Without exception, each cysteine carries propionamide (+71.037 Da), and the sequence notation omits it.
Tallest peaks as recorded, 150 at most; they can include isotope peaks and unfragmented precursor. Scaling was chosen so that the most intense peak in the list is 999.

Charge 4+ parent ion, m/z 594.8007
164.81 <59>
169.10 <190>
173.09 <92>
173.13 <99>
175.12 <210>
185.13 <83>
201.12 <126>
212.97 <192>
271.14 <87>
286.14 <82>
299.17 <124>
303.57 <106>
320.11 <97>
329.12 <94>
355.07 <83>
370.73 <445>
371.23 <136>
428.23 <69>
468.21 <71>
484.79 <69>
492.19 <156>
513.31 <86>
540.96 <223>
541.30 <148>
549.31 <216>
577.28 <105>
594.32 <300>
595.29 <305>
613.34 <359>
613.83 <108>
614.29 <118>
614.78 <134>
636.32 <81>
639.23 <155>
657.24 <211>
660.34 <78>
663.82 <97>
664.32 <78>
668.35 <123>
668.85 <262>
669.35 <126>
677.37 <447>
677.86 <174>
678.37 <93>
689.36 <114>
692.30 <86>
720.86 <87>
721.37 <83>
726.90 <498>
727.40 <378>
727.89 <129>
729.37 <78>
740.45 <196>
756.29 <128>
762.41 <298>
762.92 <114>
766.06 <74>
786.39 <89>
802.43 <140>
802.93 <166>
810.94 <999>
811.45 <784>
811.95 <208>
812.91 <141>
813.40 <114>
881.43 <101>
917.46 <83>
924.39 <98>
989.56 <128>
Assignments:
175.12 → y1
513.31 → y4
740.45 → y6
370.73 → y6^2
484.79 → y8^2
549.31 → y9^2
613.34 → y10^2
677.37 → y11^2
726.90 → y12^2
762.41 → y13^2
810.94 → y14^2
540.96 → y14^3
657.24 → b5
756.29 → b6
924.39 → b8
668.35 → y11-18^2
668.85 → y11-17^2
802.43 → y14-17^2
492.19 → b4-18
639.23 → b5-18
692.30 → b6-64
169.10 → int. PA
299.17 → int. AVQ
371.23 → y6^2 isotope
541.30 → y14^3 isotope
613.83 → y10^2 isotope
669.35 → y11-17^2 isotope
677.86 → y11^2 isotope
727.40 → y12^2 isotope
727.89 → y12^2 2nd isotope
811.45 → y14^2 isotope
811.95 → y14^2 2nd isotope
Proposed peptides: {"TCFSM[Oxidation]VPAVQQELDARPQLR": "confident"}
PTMs: oxidation on M5 | Calculated monoisotopic mass: 2375.1726 Da | Precursor mass error: +0.5 ppm | Matched intensity: 66% | Species: Bos taurus | Observed mass: 2375.174 Da | Order taken from the database: T1-M5, L13-D14, A15-R16, P17-L19

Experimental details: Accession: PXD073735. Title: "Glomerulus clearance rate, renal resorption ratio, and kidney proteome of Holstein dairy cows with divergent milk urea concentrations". This one is from Bos taurus. Protease used: trypsin. The measurements were made on Q Exactive HF.